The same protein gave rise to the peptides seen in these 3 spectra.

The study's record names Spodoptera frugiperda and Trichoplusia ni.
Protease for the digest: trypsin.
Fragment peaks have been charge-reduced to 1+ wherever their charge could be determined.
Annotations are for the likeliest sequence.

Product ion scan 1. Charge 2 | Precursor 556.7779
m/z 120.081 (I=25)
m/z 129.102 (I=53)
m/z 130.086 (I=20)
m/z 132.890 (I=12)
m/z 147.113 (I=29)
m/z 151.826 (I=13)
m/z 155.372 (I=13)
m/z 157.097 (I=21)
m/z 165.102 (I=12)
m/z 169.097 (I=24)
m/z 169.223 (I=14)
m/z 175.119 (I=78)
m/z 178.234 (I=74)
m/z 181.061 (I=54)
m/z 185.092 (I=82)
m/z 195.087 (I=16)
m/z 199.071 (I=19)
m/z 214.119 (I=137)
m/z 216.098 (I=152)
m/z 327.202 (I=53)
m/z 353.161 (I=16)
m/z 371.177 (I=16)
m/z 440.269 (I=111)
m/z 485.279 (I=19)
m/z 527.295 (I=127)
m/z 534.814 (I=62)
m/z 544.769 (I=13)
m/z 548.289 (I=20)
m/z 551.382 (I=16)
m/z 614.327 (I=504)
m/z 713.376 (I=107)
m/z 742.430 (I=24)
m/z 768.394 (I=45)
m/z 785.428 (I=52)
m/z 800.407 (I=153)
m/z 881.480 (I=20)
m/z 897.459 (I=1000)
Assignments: 175.12 y1 +R; 440.27 y4 +PPA; 527.30 y5 +S; 713.38 y6 +W; 800.41 y7 +S; 897.46 y8 +P; 216.10 b2 +SQ; 199.07 b2-NH3; 157.10 int. PS-CO; 169.10 int. PA; 185.09 int. PS
Putative peptide: SQPSWSPPAR
Estimated probability: 0.99

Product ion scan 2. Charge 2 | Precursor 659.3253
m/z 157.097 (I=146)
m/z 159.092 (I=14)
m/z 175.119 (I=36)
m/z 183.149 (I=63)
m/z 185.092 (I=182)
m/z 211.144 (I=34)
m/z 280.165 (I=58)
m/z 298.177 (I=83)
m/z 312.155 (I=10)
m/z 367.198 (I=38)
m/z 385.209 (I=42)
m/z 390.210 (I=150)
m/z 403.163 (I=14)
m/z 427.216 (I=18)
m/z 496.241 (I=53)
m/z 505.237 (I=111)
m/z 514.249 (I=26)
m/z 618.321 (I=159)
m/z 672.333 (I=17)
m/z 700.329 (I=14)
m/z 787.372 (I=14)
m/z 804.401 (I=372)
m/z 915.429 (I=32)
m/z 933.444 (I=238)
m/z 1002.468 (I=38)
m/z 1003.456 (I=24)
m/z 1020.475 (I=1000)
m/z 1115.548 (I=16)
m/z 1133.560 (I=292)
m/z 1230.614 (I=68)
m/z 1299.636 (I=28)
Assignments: 175.12 y1 +R; 390.21 y3 +SQ; 505.24 y4 +D; 618.32 y5 +L; 804.40 y6 +W; 933.44 y7 +E; 1020.48 y8 +S; 1133.56 y9 +I; 1230.61 y10 +P; 185.09 b2 +SP; 298.18 b3 +I; 385.21 b4 +S; 514.25 b5 +E; 700.33 b6 +W; 787.37 y6-NH3; 915.43 y7-H2O; 1002.47 y8-H2O; 1003.46 y8-NH3; 1115.55 y9-H2O; 280.17 b3-H2O; 367.20 b4-H2O; 496.24 b5-H2O; 157.10 a2; 672.33 a6; 183.15 int. PI-CO; 211.14 int. PI; 403.16 int. SEW; 427.22 int. PISE; 159.09 imm W
Putative peptide: SPISEWLDSQR
Estimated probability: 0.99

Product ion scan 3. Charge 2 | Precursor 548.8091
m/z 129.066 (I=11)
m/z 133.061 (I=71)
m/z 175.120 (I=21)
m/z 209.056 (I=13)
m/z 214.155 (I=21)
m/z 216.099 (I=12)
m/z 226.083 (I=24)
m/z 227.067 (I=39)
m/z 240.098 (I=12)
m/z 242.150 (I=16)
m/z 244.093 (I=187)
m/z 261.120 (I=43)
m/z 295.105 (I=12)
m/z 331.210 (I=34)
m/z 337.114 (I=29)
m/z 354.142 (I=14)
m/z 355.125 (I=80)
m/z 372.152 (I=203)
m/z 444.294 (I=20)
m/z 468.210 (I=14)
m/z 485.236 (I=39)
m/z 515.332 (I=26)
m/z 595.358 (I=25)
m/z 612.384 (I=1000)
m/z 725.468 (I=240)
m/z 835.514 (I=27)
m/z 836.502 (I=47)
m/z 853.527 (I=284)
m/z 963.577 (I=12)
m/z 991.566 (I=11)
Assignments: 175.12 y1 +R; 331.21 y3 +GV; 444.29 y4 +L; 515.33 y5 +A; 612.38 y6 +P; 725.47 y7 +L; 853.53 y8 +Q; 244.09 b2 +DQ; 372.15 b3 +Q; 485.24 b4 +L; 595.36 y6-NH3; 836.50 y8-NH3; 226.08 b2-H2O; 227.07 b2-NH3; 354.14 b3-H2O; 355.13 b3-NH3; 468.21 b4-NH3; 216.10 a2; 214.16 int. QL-CO; 242.15 int. QL
Putative peptide: DQQLPALGVR
Estimated probability: 0.99

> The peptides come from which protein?
Cysteine--tRNA ligase, cytoplasmic (LOC113508287, A0A7E5X3M7, Trichoplusia ni).

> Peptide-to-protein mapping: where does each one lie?
SQPSWSPPAR (5-14), SPISEWLDSQR (183-193), DQQLPALGVR (602-611).

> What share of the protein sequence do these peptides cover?
Of 723 residues, they cover 31 (4%).